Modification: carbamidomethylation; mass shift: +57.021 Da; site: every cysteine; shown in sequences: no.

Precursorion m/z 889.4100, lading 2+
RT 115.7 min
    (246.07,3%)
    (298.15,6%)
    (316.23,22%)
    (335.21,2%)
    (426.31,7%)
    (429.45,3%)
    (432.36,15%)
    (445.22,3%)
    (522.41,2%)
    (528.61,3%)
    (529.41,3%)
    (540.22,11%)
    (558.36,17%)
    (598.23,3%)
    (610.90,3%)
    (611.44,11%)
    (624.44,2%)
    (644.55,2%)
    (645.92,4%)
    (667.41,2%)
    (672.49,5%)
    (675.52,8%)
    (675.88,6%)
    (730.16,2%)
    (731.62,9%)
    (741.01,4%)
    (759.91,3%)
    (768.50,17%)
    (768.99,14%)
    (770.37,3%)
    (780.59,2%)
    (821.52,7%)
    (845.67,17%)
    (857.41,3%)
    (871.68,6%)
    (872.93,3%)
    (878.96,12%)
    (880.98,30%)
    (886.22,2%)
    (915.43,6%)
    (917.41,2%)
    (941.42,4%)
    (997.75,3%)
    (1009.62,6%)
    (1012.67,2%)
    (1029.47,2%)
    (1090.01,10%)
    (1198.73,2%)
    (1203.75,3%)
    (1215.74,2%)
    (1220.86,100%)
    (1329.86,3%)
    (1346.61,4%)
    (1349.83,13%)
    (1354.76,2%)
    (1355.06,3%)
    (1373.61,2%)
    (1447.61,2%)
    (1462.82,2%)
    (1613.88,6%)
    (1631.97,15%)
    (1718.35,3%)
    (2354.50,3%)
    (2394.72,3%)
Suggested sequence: EIGEEPDYNSVIDAVK, probability 99%
Calculated mass: 1776.8418 Da; Intensity explained: 55%; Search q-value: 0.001; Neutral mass: 1776.805 Da; Residues whose order the peaks leave open: E1-I2, G3-E4, P6-D7, V11-I12, D13-V15
Peak identities:
    (246.07,3%) (unassigned)
    (298.15,6%) (unassigned)
    (316.23,22%) (unassigned)
    (335.21,2%) (unassigned)
    (426.31,7%) (unassigned)
    (429.45,3%) (b4+)
    (432.36,15%) (y4+)
    (445.22,3%) (unassigned)
    (522.41,2%) (unassigned)
    (528.61,3%) (y5-NH3+)
    (529.41,3%) (unassigned)
    (540.22,11%) (b5-H2O+)
    (558.36,17%) (b5+)
    (598.23,3%) (unassigned)
    (610.90,3%) (y11++)
    (611.44,11%) (unassigned)
    (624.44,2%) (unassigned)
    (644.55,2%) (y6+)
    (645.92,4%) (unassigned)
    (667.41,2%) (unassigned)
    (672.49,5%) (unassigned)
    (675.52,8%) (y12++)
    (675.88,6%) (unassigned)
    (730.16,2%) (unassigned)
    (731.62,9%) (y7+)
    (741.01,4%) (unassigned)
    (759.91,3%) (unassigned)
    (768.50,17%) (y14++)
    (768.99,14%) (unassigned)
    (770.37,3%) (b7+)
    (780.59,2%) (unassigned)
    (821.52,7%) (unassigned)
    (845.67,17%) (y8+)
    (857.41,3%) (unassigned)
    (871.68,6%) (unassigned)
    (872.93,3%) (unassigned)
    (878.96,12%) (unassigned)
    (880.98,30%) (unassigned)
    (886.22,2%) (unassigned)
    (915.43,6%) (b8-H2O+)
    (917.41,2%) (unassigned)
    (941.42,4%) (unassigned)
    (997.75,3%) (unassigned)
    (1009.62,6%) (unassigned)
    (1012.67,2%) (unassigned)
    (1029.47,2%) (b9-H2O+)
    (1090.01,10%) (unassigned)
    (1198.73,2%) (unassigned)
    (1203.75,3%) (y11-NH3+)
    (1215.74,2%) (b11-H2O+)
    (1220.86,100%) (y11+)
    (1329.86,3%) (b12-NH3+)
    (1346.61,4%) (b12+)
    (1349.83,13%) (y12+)
    (1354.76,2%) (unassigned)
    (1355.06,3%) (unassigned)
    (1373.61,2%) (unassigned)
    (1447.61,2%) (unassigned)
    (1462.82,2%) (unassigned)
    (1613.88,6%) (b15-H2O+)
    (1631.97,15%) (b15+)
    (1718.35,3%) (unassigned)
    (2354.50,3%) (unassigned)
    (2394.72,3%) (unassigned)

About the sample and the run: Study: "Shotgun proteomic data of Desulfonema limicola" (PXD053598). The sample originates from Desulfonema limicola str. Jadebusen. Proteolytic enzyme: trypsin. What were the spectra measured on? Bruker Daltonics amaZon series. Fragment tolerance: 0.5 m/z.